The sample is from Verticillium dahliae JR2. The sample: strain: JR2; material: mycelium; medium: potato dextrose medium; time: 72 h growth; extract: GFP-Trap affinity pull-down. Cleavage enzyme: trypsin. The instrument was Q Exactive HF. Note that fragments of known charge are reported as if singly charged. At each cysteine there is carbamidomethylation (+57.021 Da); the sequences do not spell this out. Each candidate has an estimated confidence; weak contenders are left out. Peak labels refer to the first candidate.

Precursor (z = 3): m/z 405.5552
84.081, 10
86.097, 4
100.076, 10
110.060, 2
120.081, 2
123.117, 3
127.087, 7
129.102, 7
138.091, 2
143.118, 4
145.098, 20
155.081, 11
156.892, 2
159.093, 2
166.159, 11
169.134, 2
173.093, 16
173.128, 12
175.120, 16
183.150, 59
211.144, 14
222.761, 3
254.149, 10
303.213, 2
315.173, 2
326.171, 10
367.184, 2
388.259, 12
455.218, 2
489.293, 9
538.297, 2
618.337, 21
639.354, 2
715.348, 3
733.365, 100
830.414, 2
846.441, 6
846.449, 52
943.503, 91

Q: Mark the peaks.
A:
* 733.37 = y5
* 943.50 = y7
* 183.15 = int PI-CO
* 846.45 = y6
* 618.34 = y4
* 145.10 = a2
* 173.09 = b2
* 175.12 = y1
* 211.14 = int PI
* 155.08 = b2-H2O
* 84.08 = immonium K-NH3
* 326.17 = int PID
* 254.15 = b3-H2O
* 489.29 = y3
* 86.10 = immonium L/I
* 715.35 = y5-H2O
* 367.18 = y5²⁺
* 315.17 = y7³⁺
* 455.22 = int PIDE
* 303.21 = y2
* 159.09 = immonium W

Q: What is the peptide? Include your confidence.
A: ATVPIDEWKR
P(correct): 99%
Alternatives: -